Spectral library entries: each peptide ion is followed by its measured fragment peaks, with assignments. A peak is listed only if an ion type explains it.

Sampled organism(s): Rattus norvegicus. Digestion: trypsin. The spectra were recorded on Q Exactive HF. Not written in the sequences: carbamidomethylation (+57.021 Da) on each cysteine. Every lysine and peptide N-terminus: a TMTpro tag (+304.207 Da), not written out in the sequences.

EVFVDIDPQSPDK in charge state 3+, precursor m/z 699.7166
663.40: 1.000 <y3>
894.49: 0.632 <b5>
1122.60: 0.519 <b7>
750.43: 0.478 <y4>
680.39: 0.475 <b3>
226.12: 0.327 <internal PQ>
451.32: 0.326 <y1>
533.33: 0.286 <b2>
779.46: 0.239 <b4>
975.54: 0.209 <y6>
566.35: 0.207 <y2>
313.15: 0.201 <internal PQS>
434.26: 0.179 <b1>
120.08: 0.124 <immonium F>
1007.57: 0.110 <b6>
732.42: 0.071 <y4-H2O>
157.10: 0.066 <internal SP-CO>
198.12: 0.065 <internal PQ-CO>
201.12: 0.064 <internal DI-CO>
305.21: 0.058 <intact tag>
861.46: 0.056 <y5-NH3>
185.09: 0.056 <internal SP>
341.15: 0.052 <internal DPQ>
213.09: 0.050 <internal DP>
215.10: 0.043 <internal VD>
652.40: 0.042 <a3>
229.12: 0.040 <internal DI>
860.48: 0.038 <y5-H2O>
958.52: 0.038 <y6-NH3>
878.49: 0.036 <y5>
216.10: 0.036 <internal QS>
505.33: 0.031 <a2>
344.14: 0.030 <internal DID>
1104.59: 0.029 <b7-H2O>
295.14: 0.026 <internal PQS-H2O>
428.18: 0.024 <internal DPQS>
Conf.: 99%